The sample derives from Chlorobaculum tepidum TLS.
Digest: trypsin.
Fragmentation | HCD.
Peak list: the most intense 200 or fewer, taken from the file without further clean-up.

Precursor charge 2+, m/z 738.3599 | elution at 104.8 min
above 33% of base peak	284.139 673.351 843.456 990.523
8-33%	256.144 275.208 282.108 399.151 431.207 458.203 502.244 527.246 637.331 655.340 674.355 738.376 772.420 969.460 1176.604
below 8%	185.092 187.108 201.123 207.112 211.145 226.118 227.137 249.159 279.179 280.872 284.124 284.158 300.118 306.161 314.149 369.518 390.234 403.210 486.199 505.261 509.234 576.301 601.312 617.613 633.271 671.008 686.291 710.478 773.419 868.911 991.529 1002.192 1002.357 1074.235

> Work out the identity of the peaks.
y2 (275.208) | y3 (390.234) | y4 (505.261) | y5 (576.301) | y6 (673.351) | y7 (772.420) | y8 (843.456) | y9 (990.523) | y10 (1176.604) | y11 2+ (637.331) | b3 (300.118) | b4 (486.199) | b5 (633.271) | y6-H2O (655.340) | b3-H2O (282.108) | b6-H2O (686.291) | a4 (458.203) | internal SP (185.092) | internal PW-CO (256.144) | internal PAD (284.124) | internal PW (284.139) | internal PADD (399.151) | internal PWF (431.207) | internal PWFA (502.244) | internal PADDK (527.246) | internal PWFAV (601.312) | y6 M+1 (674.355) | y7 M+1 (773.419) | y9 M+1 (991.529)

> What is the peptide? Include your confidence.
DSPWFAVPADDKK
Confidence in the match: 0.99

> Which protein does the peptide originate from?
Polyphosphate kinase-2-related domain-containing protein (CT1082, Q8KDG8), residues 236 to 248.

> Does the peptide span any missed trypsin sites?
Yes, 1: after K12.

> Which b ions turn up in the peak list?
b3, b4 and b5.